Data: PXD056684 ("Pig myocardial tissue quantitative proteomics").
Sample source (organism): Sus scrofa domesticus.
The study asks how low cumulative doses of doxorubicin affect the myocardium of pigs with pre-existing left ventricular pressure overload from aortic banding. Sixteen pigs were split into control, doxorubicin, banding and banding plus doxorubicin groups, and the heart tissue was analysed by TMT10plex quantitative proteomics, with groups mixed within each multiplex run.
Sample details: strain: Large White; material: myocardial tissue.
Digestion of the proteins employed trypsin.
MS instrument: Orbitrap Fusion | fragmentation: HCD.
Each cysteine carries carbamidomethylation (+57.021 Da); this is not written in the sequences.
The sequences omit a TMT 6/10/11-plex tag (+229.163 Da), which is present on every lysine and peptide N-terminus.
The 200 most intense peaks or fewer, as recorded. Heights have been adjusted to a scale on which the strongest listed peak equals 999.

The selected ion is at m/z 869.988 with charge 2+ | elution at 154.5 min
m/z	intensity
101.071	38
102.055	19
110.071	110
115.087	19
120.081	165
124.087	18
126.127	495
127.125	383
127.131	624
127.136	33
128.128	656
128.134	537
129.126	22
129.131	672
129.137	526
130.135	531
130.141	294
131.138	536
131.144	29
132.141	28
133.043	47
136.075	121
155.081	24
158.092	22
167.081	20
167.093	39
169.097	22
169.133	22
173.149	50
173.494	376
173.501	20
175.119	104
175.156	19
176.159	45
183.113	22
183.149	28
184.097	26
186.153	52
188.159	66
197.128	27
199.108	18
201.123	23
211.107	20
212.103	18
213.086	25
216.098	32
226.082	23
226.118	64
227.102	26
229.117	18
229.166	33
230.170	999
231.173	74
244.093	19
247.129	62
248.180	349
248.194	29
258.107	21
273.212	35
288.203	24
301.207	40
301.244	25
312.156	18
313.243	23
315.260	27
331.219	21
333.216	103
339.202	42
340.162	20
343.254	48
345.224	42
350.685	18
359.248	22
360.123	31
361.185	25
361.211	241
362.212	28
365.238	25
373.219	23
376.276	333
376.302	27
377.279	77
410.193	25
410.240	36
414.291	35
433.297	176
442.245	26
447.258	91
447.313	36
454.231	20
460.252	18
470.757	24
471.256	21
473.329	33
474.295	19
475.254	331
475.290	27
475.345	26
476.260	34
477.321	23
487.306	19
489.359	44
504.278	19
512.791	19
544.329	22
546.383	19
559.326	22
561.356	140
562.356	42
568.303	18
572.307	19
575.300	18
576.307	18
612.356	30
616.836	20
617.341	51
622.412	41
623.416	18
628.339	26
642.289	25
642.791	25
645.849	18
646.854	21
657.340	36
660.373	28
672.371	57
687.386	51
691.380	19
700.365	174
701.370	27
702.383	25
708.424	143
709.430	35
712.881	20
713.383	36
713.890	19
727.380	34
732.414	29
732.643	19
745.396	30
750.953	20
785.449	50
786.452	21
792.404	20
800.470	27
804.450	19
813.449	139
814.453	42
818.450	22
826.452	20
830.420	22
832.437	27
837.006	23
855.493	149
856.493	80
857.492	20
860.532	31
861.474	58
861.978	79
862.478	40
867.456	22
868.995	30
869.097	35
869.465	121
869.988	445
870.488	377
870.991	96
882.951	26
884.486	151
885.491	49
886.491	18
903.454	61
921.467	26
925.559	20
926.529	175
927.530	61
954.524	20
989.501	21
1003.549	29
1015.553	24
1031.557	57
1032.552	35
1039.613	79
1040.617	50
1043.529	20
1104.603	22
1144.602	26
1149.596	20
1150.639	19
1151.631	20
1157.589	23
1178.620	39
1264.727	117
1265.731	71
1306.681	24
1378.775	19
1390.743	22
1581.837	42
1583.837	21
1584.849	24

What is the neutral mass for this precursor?
Take the m/z, subtract 1.00728, multiply what remains by 2, and you get 1737.961 Da.

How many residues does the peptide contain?
The peptide has 11 residues.

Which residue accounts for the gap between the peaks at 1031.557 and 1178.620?
The interval measures 147.063 and matches phenylalanine (F), residue mass 147.068.

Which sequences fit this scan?
MNPQLAFFQGK (prob. 99%)

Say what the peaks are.
101.071 (Q immonium), 120.081 (F immonium), 126.127 (tag reporter), 127.125 (tag reporter), 127.131 (tag reporter), 127.136 (tag reporter), 128.128 (tag reporter), 128.134 (tag reporter), 129.126 (tag reporter), 129.131 (tag reporter), 129.137 (tag reporter), 130.135 (tag reporter), 130.141 (tag reporter), 131.138 (tag reporter), 131.144 (tag reporter), 132.141 (tag reporter isotope), 230.170 (cleaved tag), 231.173 (cleaved tag isotope), 333.216 (a1), 339.202 (internal PQL), 340.162 (internal NPQ), 359.248 (y1-17), 361.211 (b1), 362.212 (b1 isotope), 376.276 (y1), 377.279 (y1 isotope), 410.240 (internal PQLA), 433.297 (y2), 447.258 (a2), 460.252 (internal QLAF), 475.254 (b2), 476.260 (b2 isotope), 544.329 (y3-17), 561.356 (y3), 562.356 (y3 isotope), 572.307 (b3), 672.371 (a4), 700.365 (b4), 701.370 (b4 isotope), 708.424 (y4), 709.430 (y4 isotope), 785.449 (a5), 786.452 (a5 isotope), 813.449 (b5), 814.453 (b5 isotope), 855.493 (y5), 856.493 (a6), 857.492 (a6 isotope), 861.474 (precursor-17^2), 861.978 (precursor-17^2 isotope), 862.478 (precursor-17^2 2nd isotope), 867.456 (b6-17), 869.988 (precursor^2), 870.488 (precursor^2 isotope), 870.991 (precursor^2 2nd isotope), 884.486 (b6), 885.491 (b6 isotope), 886.491 (b6 2nd isotope), 926.529 (y6), 927.530 (y6 isotope), 1031.557 (b7), 1032.552 (b7 isotope), 1039.613 (y7), 1040.617 (y7 isotope), 1150.639 (y8-17), 1178.620 (b8), 1264.727 (y9), 1265.731 (y9 isotope), 1306.681 (b9), 1378.775 (y10)

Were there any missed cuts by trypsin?
The peptide contains none.

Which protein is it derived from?
Sterol carrier protein 2 (ZYG11B, A0A8D1AFX8), residues 742 to 752 (other genes whose proteins hold it: 9).

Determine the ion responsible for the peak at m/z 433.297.
What appears at m/z 433.297 is y2, namely the last 2 residues (GK), charge 1+.